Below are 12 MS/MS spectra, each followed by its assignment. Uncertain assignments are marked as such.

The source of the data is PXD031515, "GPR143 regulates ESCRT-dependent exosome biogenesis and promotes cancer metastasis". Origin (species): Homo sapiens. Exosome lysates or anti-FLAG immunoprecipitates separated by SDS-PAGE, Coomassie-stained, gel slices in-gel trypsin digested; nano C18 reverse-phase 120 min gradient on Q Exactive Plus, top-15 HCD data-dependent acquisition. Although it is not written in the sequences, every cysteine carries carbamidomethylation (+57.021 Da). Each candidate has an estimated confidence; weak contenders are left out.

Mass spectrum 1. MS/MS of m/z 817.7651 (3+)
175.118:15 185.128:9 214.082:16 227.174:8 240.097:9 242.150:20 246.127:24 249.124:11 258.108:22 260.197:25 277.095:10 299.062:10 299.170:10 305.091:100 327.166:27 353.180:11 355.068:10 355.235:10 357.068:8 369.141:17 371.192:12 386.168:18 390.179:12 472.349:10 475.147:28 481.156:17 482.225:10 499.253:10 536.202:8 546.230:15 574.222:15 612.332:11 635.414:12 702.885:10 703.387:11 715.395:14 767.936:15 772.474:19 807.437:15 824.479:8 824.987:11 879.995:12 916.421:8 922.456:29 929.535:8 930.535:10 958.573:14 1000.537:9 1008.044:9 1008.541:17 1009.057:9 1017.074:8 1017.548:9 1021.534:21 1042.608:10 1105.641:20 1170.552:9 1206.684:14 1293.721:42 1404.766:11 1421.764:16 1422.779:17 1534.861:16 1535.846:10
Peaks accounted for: y2 +LK (260.197), y4 +LV (472.349), y5 +Y (635.414), y6 +H (772.474), y8 +SV (958.573), y9 +F (1105.641), y10 +T (1206.684), y11 +S (1293.721), y13 +LQ (1534.861), y13 2+ (767.936), y14 2+ +L (824.479), b3 +SGC (305.091), b5 +IQ (546.230), b8 +EQL (916.421), y12-NH3 (1404.766), y12-NH3 2+ (702.885), y15-NH3 2+ (879.995), y17-H2O 2+ (1008.044), y17-NH3 2+ (1008.541), a3 (277.095), internal LL (227.174), internal QE-H2O (240.097), internal IQ (242.150), internal TF (249.124), internal QE (258.108), internal IQE-H2O (353.180), internal QLL (355.235), internal IQE (371.192), internal QEQ (386.168), internal IQEQ (499.253), y12-NH3 2+ isotope (703.387), y14 2+ isotope (824.987), y17-NH3 2+ isotope (1009.057), y13 isotope (1535.846)
Proposed sequence: SGCIQEQLLQSTFSVHYLVLK at M+1 (confidence 0.99)
Modified residues: only the fixed ones
Bond coverage: 12 of 20
Neutral mass: 2450.273 Da (M+1 peak)

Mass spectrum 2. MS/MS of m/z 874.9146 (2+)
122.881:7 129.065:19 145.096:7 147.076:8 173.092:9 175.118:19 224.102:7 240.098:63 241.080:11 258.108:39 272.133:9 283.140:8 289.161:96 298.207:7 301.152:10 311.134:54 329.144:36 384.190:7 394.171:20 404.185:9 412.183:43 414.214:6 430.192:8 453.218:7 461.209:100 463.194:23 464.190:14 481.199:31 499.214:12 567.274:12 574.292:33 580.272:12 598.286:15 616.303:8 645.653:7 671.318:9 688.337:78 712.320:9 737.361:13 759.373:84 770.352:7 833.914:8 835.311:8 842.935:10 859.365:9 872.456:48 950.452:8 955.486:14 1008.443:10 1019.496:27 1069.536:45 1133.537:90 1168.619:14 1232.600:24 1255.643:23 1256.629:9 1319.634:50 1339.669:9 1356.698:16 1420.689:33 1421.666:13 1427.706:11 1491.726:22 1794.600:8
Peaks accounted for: none
Proposed sequence: no reliable match
Neutral mass: 1747.815 Da

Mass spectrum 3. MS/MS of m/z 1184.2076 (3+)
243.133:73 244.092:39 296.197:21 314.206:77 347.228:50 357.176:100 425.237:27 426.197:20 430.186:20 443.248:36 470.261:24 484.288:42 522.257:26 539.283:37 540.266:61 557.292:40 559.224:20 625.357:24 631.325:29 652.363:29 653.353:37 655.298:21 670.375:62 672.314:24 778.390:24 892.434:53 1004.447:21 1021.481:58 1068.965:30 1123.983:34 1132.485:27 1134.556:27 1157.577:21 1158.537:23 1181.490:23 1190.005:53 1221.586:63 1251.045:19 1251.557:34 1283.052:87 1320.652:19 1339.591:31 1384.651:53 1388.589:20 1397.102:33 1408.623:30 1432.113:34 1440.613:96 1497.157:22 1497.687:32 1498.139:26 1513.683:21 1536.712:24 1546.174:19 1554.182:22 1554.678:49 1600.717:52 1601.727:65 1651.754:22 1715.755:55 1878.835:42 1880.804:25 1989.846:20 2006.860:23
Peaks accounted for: y3 +SLK (347.228), y4 +H (484.288), y5 +M(ox) (631.325), y6 +F (778.390), y7 +N (892.434), y8 +E (1021.481), y9 +L (1134.556), y10 +S (1221.586), y11 +Y (1384.651), y12 +E (1513.683), y13 +S (1600.717), y14 +D (1715.755), y15 +Y (1878.835), y16 +Q (2006.860), y18 2+ +QE (1132.485), y19 2+ +D (1190.005), y20 2+ +W (1283.052), y21 2+ +L (1339.591), y22 2+ +D (1397.102), y23 2+ +S (1440.613), y24 2+ +L (1497.157), y25 2+ +N (1554.182), b3 +SIL (314.206), b4 +E (443.248), b5 +N (557.292), b6 +L (670.375), y8-NH3 (1004.447), y10-CH4SO (1157.577), y11-CH4SO (1320.652), y13-CH4SO (1536.712), y14-CH4SO (1651.754), y16-NH3 (1989.846), y18-NH3 2+ (1123.983), y19-NH3 2+ (1181.490), y20-CH4SO 2+ (1251.045), y22-NH3 2+ (1388.589), y23-CH4SO 2+ (1408.623), y23-NH3 2+ (1432.113), b3-H2O (296.197), b4-H2O (425.237), b5-H2O (539.283), b5-NH3 (540.266), b6-H2O (652.363), b6-NH3 (653.353), internal LE (243.133), internal EN (244.092), internal LEN (357.176), internal NLSD (430.186), internal ILEN (470.261), y20-CH4SO 2+ isotope (1251.557), y25 2+ isotope (1554.678), y13 isotope (1601.727)
Proposed sequence: SILENLSDLWDQEQYDSEYSLENFM(ox)HSLK at M+1 (confidence 0.99)
Modified residues: oxidation on M25
Bond coverage: 23 of 28
Neutral mass: 3549.601 Da (M+1 peak)

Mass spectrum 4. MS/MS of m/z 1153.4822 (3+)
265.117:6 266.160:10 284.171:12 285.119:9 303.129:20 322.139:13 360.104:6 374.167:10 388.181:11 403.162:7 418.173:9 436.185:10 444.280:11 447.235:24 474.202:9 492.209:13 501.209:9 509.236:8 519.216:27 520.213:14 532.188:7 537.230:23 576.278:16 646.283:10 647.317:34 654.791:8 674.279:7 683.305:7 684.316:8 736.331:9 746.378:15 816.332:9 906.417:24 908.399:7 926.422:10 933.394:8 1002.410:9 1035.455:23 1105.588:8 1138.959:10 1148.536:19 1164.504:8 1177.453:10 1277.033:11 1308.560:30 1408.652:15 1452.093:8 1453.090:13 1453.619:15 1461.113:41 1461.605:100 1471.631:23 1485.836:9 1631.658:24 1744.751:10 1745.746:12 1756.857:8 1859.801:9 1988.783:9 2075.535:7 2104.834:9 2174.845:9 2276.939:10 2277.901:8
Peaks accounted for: y2 +HK (284.171), y3 +Y (447.235), y4 +E (576.278), y5 +A (647.317), y6 +V (746.378), y7 +C (906.417), y8 +E (1035.455), y9 +L (1148.536), y10 +C (1308.560), y10 2+ (654.791), y11 +Y (1471.631), y11 2+ (736.331), y12 +C (1631.658), y12 2+ (816.332), y13 +L (1744.751), y14 +D (1859.801), y15 +E (1988.783), y17 +AD (2174.845), y24 2+ (1461.113), b3 +YAS (322.139), b4 +N (436.185), b5 +T (537.230), y2-H2O (266.160), y8-H2O 2+ (509.236), y10-NH3 2+ (646.283), y11-H2O (1453.619), y24-H2O 2+ (1452.093), b4-H2O (418.173), b5-H2O (519.216), b5-NH3 (520.213), b11-H2O (1164.504), internal SNT-H2O (285.119), internal SNT (303.129), internal DED (360.104), internal ASNT (374.167), internal CLE (403.162), internal AEYH (501.209), y24 2+ isotope (1461.605), y13 isotope (1745.746)
Proposed sequence: YASNTPSGEFQTADEDLCYCLECVAEYHK at M+1 (confidence 0.99)
Modified residues: only the fixed ones
Bond coverage: 18 of 28
Neutral mass: 3457.425 Da (M+1 peak)

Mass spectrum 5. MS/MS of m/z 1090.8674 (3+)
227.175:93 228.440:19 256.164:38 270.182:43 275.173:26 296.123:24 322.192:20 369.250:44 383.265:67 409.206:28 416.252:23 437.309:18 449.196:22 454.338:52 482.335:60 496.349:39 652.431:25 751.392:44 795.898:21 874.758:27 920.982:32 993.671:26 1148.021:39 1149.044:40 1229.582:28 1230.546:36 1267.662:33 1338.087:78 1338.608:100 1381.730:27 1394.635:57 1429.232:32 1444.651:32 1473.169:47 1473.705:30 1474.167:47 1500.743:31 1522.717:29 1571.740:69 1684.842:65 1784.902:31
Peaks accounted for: none
Proposed sequence: none found
Neutral mass: 3269.580 Da

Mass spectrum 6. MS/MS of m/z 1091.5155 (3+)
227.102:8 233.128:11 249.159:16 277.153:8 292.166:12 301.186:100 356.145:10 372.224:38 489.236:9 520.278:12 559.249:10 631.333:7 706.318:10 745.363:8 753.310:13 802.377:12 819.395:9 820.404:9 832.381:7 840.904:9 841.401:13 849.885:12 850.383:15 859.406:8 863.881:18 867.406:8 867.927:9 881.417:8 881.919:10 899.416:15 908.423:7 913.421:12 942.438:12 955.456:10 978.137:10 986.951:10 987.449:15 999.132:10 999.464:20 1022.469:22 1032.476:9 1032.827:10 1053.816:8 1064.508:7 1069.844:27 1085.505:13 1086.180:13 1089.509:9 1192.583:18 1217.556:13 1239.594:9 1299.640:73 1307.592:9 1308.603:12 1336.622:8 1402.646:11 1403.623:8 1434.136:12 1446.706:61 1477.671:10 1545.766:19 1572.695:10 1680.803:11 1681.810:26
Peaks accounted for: none
Proposed sequence: unidentified
Neutral mass: 3271.525 Da

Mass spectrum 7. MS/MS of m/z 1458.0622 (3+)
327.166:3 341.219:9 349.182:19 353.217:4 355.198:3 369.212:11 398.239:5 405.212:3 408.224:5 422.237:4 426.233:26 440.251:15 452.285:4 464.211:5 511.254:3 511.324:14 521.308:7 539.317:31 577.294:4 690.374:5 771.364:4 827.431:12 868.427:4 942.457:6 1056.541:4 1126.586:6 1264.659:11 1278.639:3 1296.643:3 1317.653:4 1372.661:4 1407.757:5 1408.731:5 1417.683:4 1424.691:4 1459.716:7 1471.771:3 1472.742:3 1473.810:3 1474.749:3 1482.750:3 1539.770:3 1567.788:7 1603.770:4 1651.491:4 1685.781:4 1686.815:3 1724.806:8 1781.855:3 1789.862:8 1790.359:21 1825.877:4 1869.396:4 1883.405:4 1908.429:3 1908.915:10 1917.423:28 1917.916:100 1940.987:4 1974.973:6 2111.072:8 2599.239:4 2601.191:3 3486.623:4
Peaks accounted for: none
Proposed sequence: no reliable match
Neutral mass: 4371.165 Da

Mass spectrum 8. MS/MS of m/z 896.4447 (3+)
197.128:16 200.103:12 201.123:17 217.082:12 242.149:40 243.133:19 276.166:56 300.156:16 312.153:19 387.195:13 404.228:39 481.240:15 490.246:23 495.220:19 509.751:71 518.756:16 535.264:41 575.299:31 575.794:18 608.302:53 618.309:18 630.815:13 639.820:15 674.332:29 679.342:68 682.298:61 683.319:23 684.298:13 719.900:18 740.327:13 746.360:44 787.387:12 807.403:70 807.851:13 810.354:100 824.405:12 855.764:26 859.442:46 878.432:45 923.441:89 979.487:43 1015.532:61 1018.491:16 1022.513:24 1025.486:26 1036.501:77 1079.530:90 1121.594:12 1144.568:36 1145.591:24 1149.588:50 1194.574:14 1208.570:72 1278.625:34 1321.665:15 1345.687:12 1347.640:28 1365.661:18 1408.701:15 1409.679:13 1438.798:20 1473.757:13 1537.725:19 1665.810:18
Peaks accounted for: y2 +TR (276.166), y3 +Q (404.228), y4 +M (535.264), y5 +M(ox) (682.298), y6 +Q (810.354), y7 +L (923.441), y8 +V (1022.513), y9 +G (1079.530), y10 +E (1208.570), y11 +L (1321.665), y12 +S (1408.701), y13 +E (1537.725), b4 (495.220), b5 +L (608.302), b6 +A (679.342), b7 +Q (807.403), b8 +A (878.432), b9 +T (979.487), b9 2+ (490.246), b10 +G (1036.501), b10 2+ (518.756), b11 +I (1149.588), b11 2+ (575.299), b12 +E (1278.625), b12 2+ (639.820), b13 +S (1365.661), y3-NH3 (387.195), y5-CH4SO (618.309), y6-CH4SO (746.360), y7-CH4SO (859.442), y9-CH4SO (1015.532), y21-NH3 2+ (1144.568), b9-H2O 2+ (481.240), b10-H2O (1018.491), b10-H2O 2+ (509.751), b12-H2O 2+ (630.815), b13-H2O (1347.640), b13-H2O 2+ (674.332), b16-NH3 2+ (824.405), a11 (1121.594), internal AQ (200.103), internal SL (201.123), internal ES (217.082), internal LQ (242.149), internal IE (243.133), internal GIE (300.156), b11 2+ isotope (575.794)
Proposed sequence: HEDLLAQATGIESLEGVLQM(ox)MQTR at M+1 (confidence 0.95)
Modified residues: oxidation on M20
Bond coverage: 19 of 23
Neutral mass: 2686.312 Da (M+1 peak)

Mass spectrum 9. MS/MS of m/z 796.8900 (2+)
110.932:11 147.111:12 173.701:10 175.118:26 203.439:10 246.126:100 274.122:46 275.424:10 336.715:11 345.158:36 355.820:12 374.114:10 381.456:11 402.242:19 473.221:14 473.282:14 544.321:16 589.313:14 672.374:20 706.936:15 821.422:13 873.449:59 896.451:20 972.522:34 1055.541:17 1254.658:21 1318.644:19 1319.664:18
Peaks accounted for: y1 +R (175.118), y3 +NI (402.242), y4 +A (473.282), y5 +A (544.321), y6 +Q (672.374), y8 +NS (873.449), y9 +V (972.522), y12 +AQM(ox) (1318.644), b2 +CI (274.122), b3 +A (345.158), b4 +Q (473.221), y12-CH4SO (1254.658), a2 (246.126), y12 isotope (1319.664)
Proposed sequence: CIAQM(ox)VNSQAANIR at M+1 (confidence 0.99)
Modified residues: oxidation on M5
Bond coverage: 10 of 13
Neutral mass: 1591.765 Da (M+1 peak)

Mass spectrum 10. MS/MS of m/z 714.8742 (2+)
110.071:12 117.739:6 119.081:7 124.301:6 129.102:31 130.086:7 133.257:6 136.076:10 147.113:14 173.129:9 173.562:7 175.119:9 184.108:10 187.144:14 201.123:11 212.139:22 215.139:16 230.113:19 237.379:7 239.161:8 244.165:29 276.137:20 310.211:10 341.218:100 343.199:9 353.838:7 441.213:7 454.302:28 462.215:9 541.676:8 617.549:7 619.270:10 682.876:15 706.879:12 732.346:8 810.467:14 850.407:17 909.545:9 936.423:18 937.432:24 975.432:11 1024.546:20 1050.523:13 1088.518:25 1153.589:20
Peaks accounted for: y1 +K (147.113), y2 +P (244.165), y3 +P (341.218), y4 +L (454.302), y7 +LQD (810.467), y8 +V (909.545), y9 +D (1024.546), y10 +E (1153.589), b2 +M(ox)K (276.137), b5 +EDV (619.270), b6 +L (732.346), b8 +QD (975.432), b9 +L (1088.518), y1-H2O (129.102), y1-NH3 (130.086), b2-CH4SO (212.139), parent-CH4SO 2+ (682.876)
Proposed sequence: M(ox)KEDVLQDLPPK (confidence 0.99)
Modified residues: oxidation on M1
Precursor error: +0.6 ppm
Bond coverage: 9 of 11
Neutral mass: 1427.734 Da

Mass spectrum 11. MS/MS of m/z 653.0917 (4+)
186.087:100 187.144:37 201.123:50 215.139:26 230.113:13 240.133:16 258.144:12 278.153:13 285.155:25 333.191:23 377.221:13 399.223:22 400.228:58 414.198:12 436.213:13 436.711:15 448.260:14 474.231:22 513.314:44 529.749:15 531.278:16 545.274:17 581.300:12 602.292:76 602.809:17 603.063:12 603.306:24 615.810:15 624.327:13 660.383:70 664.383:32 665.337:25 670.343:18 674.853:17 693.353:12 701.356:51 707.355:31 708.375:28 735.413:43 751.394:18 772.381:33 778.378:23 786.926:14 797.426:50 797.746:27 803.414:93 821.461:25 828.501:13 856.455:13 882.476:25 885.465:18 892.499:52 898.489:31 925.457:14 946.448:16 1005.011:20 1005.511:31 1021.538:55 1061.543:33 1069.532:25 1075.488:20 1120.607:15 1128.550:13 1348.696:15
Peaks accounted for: y3 +PQR (400.228), y4 +L (513.314), y5 +F (660.383), y6 2+ +H (399.223), y7 +T (898.489), y8 +Y (1061.543), y8 2+ (531.278), y10 2+ +SV (624.327), y11 +T (1348.696), y11 2+ (674.853), y16 2+ (1005.011), y16 3+ (670.343), y20 3+ (803.414), y20 4+ (602.809), b2 +TV (201.123), b3 +G (258.144), y10-NH3 2+ (615.810), b3-H2O (240.133), y20 4+ isotope (603.063), y20 4+ 2nd isotope (603.306), y16 2+ isotope (1005.511)
Proposed sequence: TVGTIQHCLHLTSVYTHFLPQR at M+1 (confidence 0.98)
Modified residues: only the fixed ones
Bond coverage: 11 of 21
Neutral mass: 2608.338 Da (M+1 peak)

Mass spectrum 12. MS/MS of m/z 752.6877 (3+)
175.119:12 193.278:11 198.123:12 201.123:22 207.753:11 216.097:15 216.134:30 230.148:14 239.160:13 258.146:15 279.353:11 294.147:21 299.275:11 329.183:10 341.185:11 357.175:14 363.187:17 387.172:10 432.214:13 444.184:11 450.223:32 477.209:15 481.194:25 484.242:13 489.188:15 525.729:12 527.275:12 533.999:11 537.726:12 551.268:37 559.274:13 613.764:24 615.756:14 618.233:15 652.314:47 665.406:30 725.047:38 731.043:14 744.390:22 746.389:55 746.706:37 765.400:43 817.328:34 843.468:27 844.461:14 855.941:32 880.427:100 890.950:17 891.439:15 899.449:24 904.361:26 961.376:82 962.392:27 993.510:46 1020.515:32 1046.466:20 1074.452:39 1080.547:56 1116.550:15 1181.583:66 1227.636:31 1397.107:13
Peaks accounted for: y3 +SEK (363.187), y4 +S (450.223), y5 +T (551.268), y6 +T (652.314), y7 +L (765.400), y8 +D (880.427), y9 +L (993.510), y10 +S (1080.547), y11 +T (1181.583), b4 (489.188), b5 +E (618.233), b7 +QA (817.328), b8 +S (904.361), b9 +G (961.376), b9 2+ (481.194), b10 +L (1074.452), y2-H2O (258.146), y4-H2O (432.214), y15-H2O 2+ (746.389), b20-NH3 2+ (1046.466), internal SL (201.123), internal ASG (216.097), internal ASGL (329.183), b9 isotope (962.392)
Proposed sequence: GRCDEQASGLTSLDLTTSSEK at M+1 (confidence 0.99)
Modified residues: only the fixed ones
Bond coverage: 14 of 20
Neutral mass: 2255.041 Da (M+1 peak)